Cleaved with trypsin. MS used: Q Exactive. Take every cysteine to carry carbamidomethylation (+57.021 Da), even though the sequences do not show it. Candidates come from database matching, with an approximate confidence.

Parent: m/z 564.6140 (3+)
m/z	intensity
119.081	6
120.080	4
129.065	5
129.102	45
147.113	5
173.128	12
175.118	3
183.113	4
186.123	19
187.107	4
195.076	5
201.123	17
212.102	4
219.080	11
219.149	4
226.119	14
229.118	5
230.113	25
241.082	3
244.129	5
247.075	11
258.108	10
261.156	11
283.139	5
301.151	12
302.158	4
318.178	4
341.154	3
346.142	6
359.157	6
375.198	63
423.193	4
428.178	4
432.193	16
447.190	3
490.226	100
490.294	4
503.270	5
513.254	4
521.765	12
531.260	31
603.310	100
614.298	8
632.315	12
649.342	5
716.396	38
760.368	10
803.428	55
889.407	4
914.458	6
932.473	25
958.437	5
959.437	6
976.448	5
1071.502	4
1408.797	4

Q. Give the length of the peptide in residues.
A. A total of 16 residues.

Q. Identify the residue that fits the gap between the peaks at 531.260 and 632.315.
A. That is a gap of 101.055, so it matches threonine (T) (residue mass 101.048).

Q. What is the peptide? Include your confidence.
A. GKDMVTQESLLDGGNK
Match confidence: 0.99
Other contenders: nothing close

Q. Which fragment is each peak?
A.
m/z 129.102: y1-H2O
m/z 147.113: y1
m/z 173.128: internal VT-CO
m/z 183.113: internal VT-H2O
m/z 186.123: b2
m/z 201.123: internal VT
m/z 212.102: internal TQ-H2O
m/z 219.080: internal DM-CO
m/z 229.118: internal LD
m/z 230.113: internal TQ
m/z 244.129: y2-NH3
m/z 247.075: internal DM
m/z 258.108: internal QE
m/z 261.156: y2
m/z 283.139: b3-H2O
m/z 301.151: b3
m/z 302.158: y6^2
m/z 318.178: y3
m/z 346.142: internal DMV
m/z 359.157: internal TQE
m/z 375.198: y4
m/z 432.193: b4
m/z 447.190: internal DMVT
m/z 490.226: y5
m/z 513.254: b5-H2O
m/z 521.765: y10-H2O^2
m/z 531.260: b5
m/z 603.310: y6
m/z 614.298: b6-H2O
m/z 632.315: b6
m/z 716.396: y7
m/z 760.368: b7
m/z 803.428: y8
m/z 889.407: b8
m/z 914.458: y9-H2O
m/z 932.473: y9
m/z 958.437: b9-H2O
m/z 959.437: b9-H2O isotope
m/z 976.448: b9
m/z 1071.502: b10-H2O

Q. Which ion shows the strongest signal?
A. mz=490.226; ion=y5; description=the last 5 residues (DGGNK), charge 1+